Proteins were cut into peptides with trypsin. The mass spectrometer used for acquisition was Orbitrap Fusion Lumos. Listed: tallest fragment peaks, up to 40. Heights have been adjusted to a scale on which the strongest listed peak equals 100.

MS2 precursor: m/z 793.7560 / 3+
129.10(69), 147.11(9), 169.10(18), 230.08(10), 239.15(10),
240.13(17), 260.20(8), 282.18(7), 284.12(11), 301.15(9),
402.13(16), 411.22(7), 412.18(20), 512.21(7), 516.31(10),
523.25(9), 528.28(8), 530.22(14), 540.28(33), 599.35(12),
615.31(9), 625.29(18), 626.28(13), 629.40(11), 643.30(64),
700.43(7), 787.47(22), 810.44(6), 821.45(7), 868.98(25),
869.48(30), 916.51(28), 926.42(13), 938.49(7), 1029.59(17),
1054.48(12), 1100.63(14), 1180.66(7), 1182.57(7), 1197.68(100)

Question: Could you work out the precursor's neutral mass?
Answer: 2378.246 Da = 3 × (m/z − 1.00728).

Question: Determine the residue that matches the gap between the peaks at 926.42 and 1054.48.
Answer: The difference is 128.06, which corresponds to glutamine (Q), residue mass 128.06.

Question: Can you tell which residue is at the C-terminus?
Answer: Lysine, written K.

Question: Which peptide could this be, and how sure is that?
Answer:
#1 DNGDKIPADQKPAIESALQQLK - 0.99

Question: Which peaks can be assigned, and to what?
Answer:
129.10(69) y1-H2O, 147.11(9) y1, 169.10(18) internal-PA, 230.08(10) b2, 239.15(10) ?,
240.13(17) ?, 260.20(8) y2, 282.18(7) internal-IPA, 284.12(11) internal-PAD, 301.15(9) internal-GDK,
402.13(16) b4, 411.22(7) internal-PAIE, 412.18(20) internal-PADQ, 512.21(7) b5-H2O, 516.31(10) y4,
523.25(9) ?, 528.28(8) ?, 530.22(14) b5, 540.28(33) internal-PADQK, 599.35(12) y11++,
615.31(9) a6, 625.29(18) b6-H2O, 626.28(13) b6-NH3, 629.40(11) y5, 643.30(64) b6,
700.43(7) y6, 787.47(22) y7, 810.44(6) ?, 821.45(7) ?, 868.98(25) y16++,
869.48(30) y16++ isotope, 916.51(28) y8, 926.42(13) b9, 938.49(7) ?, 1029.59(17) y9,
1054.48(12) b10, 1100.63(14) y10, 1180.66(7) y11-NH3, 1182.57(7) b11, 1197.68(100) y11

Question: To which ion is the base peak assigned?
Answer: The peak at m/z 1197.68 is the ion y11, which here means the last 11 residues (PAIESALQQLK), charge 1+.

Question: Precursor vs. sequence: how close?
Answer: Using the theoretical m/z of 793.7553, one obtains an error of +0.8 ppm.

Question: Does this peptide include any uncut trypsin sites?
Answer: The chain stayed uncut after K5, which makes 1.

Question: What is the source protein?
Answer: Chaperone protein DnaK (dnaK, A0A2G8I9B2), residues 547 to 568.